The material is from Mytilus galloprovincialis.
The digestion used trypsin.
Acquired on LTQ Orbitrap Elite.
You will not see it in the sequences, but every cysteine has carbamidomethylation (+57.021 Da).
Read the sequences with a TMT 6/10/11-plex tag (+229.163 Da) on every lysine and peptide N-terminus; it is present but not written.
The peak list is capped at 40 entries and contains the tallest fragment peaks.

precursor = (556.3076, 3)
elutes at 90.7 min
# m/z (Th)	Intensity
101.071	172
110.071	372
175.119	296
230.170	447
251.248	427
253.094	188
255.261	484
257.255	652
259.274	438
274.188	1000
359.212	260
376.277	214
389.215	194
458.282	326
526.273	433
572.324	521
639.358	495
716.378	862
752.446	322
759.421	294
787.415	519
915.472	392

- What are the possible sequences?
  EVNSGAQLLHDVR
Reliability: very high
Runners-up: none found

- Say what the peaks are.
  175.119 -> y1 | 274.188 -> y2 | 389.215 -> y3 | 526.273 -> y4 | 639.358 -> y5 | 752.446 -> y6 | 359.212 -> b1 | 458.282 -> b2 | 572.324 -> b3 | 716.378 -> b5 | 787.415 -> b6 | 915.472 -> b7 | 759.421 -> a6 | 253.094 -> internal HD | 101.071 -> immonium Q | 110.071 -> immonium H | 230.170 -> whole tag

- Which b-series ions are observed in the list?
  b1, b2, b3, b5, b6 and b7.

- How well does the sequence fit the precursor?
  The calculated m/z comes out at 556.3073, for an error of +0.5 ppm.